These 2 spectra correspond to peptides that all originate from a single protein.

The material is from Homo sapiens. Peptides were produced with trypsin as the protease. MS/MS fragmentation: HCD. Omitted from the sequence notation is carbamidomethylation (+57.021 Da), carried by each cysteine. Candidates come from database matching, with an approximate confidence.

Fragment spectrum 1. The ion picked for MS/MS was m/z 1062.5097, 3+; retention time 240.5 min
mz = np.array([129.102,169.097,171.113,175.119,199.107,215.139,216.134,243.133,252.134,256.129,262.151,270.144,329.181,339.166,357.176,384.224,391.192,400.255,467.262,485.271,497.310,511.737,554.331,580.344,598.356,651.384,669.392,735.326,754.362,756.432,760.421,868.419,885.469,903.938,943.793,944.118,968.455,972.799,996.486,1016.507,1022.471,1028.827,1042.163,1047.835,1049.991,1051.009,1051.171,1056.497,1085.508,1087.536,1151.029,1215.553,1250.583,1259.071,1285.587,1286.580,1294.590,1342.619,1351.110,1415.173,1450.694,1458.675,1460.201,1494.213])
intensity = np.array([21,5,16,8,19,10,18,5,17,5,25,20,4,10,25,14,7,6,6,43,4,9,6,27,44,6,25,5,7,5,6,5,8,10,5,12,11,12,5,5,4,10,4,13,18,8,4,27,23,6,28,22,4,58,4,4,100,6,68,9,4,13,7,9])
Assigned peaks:
m/z 175.119: y1
m/z 262.151: y2
m/z 391.192: y3
m/z 735.326: y7
m/z 1022.471: y9
m/z 511.737: y9²⁺
m/z 754.362: y14²⁺
m/z 868.419: y16²⁺
m/z 903.938: y17²⁺
m/z 968.455: y18²⁺
m/z 1049.991: y19²⁺
m/z 1085.508: y20²⁺
m/z 1151.029: y21²⁺
m/z 1215.553: y22²⁺
m/z 1259.071: y23²⁺
m/z 1294.590: y24²⁺
m/z 1351.110: y25²⁺
m/z 1415.173: y26²⁺
m/z 1458.675: y27²⁺
m/z 972.799: y27³⁺
m/z 1494.213: y28²⁺
m/z 1028.827: y29³⁺
m/z 199.107: b2
m/z 270.144: b3
m/z 357.176: b4
m/z 485.271: b5
m/z 598.356: b6
m/z 669.392: b7
m/z 756.432: b8
m/z 885.469: b9
m/z 1016.507: b10
m/z 1087.536: b11
m/z 1450.694: b14
m/z 1285.587: y24-H2O²⁺
m/z 1342.619: y25-NH3²⁺
m/z 252.134: b3-H2O
m/z 339.166: b4-H2O
m/z 467.262: b5-H2O
m/z 580.344: b6-H2O
m/z 651.384: b7-H2O
m/z 171.113: a2
m/z 329.181: a4
m/z 1056.497: precursor-H2O³⁺
m/z 169.097: internal PA
m/z 215.139: internal LT
m/z 216.134: internal SK
m/z 243.133: internal EL
m/z 256.129: internal PAS
m/z 384.224: internal PASK
m/z 400.255: internal ASKI
m/z 497.310: internal PASKI
Likeliest peptide: TPASKIASEMAYEAVELTAAEMRGTGEESR (99%)

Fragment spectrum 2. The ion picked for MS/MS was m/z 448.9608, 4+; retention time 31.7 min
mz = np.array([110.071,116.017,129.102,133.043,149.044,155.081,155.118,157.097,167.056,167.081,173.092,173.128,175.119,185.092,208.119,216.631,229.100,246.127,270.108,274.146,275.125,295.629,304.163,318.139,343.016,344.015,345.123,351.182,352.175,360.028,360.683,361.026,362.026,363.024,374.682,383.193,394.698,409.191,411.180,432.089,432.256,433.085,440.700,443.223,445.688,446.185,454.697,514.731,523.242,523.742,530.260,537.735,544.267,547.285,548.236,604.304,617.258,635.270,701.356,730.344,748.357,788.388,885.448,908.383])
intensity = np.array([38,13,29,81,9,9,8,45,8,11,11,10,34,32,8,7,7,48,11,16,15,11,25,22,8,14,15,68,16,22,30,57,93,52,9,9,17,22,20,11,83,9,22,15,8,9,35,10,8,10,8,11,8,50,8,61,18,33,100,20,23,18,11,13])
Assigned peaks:
m/z 175.119: y1
m/z 304.163: y2
m/z 432.256: y3
m/z 216.631: y3²⁺
m/z 547.285: y4
m/z 274.146: y4²⁺
m/z 604.304: y5
m/z 701.356: y6
m/z 351.182: y6²⁺
m/z 788.388: y7
m/z 394.698: y7²⁺
m/z 885.448: y8
m/z 443.223: y8²⁺
m/z 523.242: y9²⁺
m/z 411.180: b3
m/z 548.236: b4
m/z 635.270: b5
m/z 318.139: b5²⁺
m/z 748.357: b6
m/z 374.682: b6²⁺
m/z 908.383: b7
m/z 454.697: b7²⁺
m/z 208.119: y3-NH3²⁺
m/z 530.260: y4-NH3
m/z 514.731: y9-NH3²⁺
m/z 617.258: b5-H2O
m/z 730.344: b6-H2O
m/z 445.688: b7-H2O²⁺
m/z 537.735: b9-H2O²⁺
m/z 133.043: a1
m/z 246.127: a2
m/z 155.081: internal PG
m/z 157.097: internal PS-CO
m/z 167.081: internal PS-H2O
m/z 185.092: internal PS
m/z 270.108: internal PGN(+0.98)
m/z 275.125: internal HH
m/z 345.123: internal CPS
m/z 110.071: H immonium
m/z 523.742: y9²⁺+i
Likeliest peptide: CLHHSICPSPGN(+0.98)KER (99%)

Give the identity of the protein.
A-kinase anchor protein 4 (AKAP4, Q5JQC9).

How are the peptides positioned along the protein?
CLHHSICPSPGNKER (246-260), TPASKIASEMAYEAVELTAAEMRGTGEESR (265-294).

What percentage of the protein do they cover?
5%, that is 45 of 854 residues.